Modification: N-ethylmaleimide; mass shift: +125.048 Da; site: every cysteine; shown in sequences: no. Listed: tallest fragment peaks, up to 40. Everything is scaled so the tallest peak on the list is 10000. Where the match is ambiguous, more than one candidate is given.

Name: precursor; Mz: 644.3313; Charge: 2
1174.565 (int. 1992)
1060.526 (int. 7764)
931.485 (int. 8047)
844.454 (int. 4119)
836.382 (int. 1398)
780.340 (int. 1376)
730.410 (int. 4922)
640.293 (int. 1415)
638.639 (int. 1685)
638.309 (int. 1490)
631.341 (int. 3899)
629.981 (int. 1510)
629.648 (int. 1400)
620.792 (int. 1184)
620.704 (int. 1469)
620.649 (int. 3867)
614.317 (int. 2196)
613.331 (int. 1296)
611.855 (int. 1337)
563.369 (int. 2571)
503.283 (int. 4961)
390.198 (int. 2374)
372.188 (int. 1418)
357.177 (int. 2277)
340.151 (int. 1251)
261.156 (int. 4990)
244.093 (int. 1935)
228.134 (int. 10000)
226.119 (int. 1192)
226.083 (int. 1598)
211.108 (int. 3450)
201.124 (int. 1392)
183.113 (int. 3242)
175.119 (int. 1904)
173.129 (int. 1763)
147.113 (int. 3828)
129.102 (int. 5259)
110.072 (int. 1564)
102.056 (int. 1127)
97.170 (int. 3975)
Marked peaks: y1 +K (147.113) | y2 +N (261.156) | y3 +E (390.198) | y4 +L (503.283) | y5 +Q (631.341) | y6 +V (730.410) | y7 +N (844.454) | y8 +S (931.485) | y9 +E (1060.526) | y10 +N (1174.565) | b2 +LN (228.134) | b3 +E (357.177) | y1-H2O (129.102) | y3-H2O (372.188) | y5-H2O (613.331) | y5-NH3 (614.317) | b2-NH3 (211.108) | b3-NH3 (340.151) | b6-NH3 (640.293) | int. NE-H2O (226.083) | int. NE (244.093) | imm(E) (102.056)
Best hit: LNESNVQLENK
Certainty: 0.99
Molecular formula: C53H90N16O21; Theoretical neutral mass: 1286.6466 Da; Explained intensity: 70%; Taxon: Drosophila melanogaster

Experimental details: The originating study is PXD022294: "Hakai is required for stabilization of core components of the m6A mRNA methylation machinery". Source species: Drosophila melanogaster. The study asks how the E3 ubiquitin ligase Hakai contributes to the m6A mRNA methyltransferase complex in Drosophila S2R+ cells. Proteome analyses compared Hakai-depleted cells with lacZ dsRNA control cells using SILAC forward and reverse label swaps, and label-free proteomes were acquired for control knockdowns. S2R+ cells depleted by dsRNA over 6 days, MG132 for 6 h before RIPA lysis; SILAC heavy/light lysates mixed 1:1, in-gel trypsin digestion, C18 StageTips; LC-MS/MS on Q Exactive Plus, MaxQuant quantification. Conditions of this sample: strain: S2R+; material: cells; genotype: control knockdown (lacZ dsRNA). Digestion of the proteins employed trypsin. Which instrument and fragmentation? Q Exactive Plus and HCD.